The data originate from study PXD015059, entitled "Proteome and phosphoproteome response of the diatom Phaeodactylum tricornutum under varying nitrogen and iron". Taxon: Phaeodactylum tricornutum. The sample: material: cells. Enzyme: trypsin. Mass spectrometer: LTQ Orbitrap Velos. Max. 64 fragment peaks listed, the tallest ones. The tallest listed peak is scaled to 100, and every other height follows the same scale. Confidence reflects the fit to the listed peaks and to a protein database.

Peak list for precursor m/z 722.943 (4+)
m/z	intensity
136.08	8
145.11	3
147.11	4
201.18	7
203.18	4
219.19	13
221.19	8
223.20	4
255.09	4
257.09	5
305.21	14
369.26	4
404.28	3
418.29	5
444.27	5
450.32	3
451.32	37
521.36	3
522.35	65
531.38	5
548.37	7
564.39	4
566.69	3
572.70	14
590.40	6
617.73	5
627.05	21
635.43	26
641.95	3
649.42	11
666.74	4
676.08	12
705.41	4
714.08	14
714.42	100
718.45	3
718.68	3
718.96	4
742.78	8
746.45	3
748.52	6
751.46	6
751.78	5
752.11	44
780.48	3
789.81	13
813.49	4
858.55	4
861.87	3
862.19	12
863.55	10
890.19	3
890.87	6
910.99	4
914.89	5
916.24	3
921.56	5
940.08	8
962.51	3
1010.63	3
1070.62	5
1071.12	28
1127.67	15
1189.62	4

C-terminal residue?
K (lysine).

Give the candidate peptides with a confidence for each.
  (+304.21)-K(+304.21)K(+304.21)LFGTQYFDLLAK(+304.21) [99%]

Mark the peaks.
451.32 -> y1 +K(+304.21) | 522.35 -> y2 +A | 635.43 -> y3 +L | 748.52 -> y4 +L | 863.55 -> y5 +D | 369.26 -> b1^2+ +(+304.21)-K(+304.21) | 641.95 -> b3^2+ +K(+304.21)L | 858.55 -> b7^2+ | 572.70 -> b7^3+ | 940.08 -> b8^2+ +Y | 627.05 -> b8^3+ | 676.08 -> b9^3+ +F | 1071.12 -> b10^2+ +D | 714.42 -> b10^3+ | 1127.67 -> b11^2+ +L | 752.11 -> b11^3+ | 789.81 -> b12^3+ +L | 813.49 -> b13^3+ +A | 718.68 -> precursor-NH3^4+ | 136.08 -> Y immonium | 305.21 -> whole tag

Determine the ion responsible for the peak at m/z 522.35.
m/z 522.35 is y2: the last 2 residues (AK), charge 1+.

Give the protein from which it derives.
Uncharacterized protein (PTTT1_LOCUS3640, A0A8J9X0G5), residues 50 to 63.

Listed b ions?
b1, b3, b7, b8, b9, b10, b11, b12 and b13.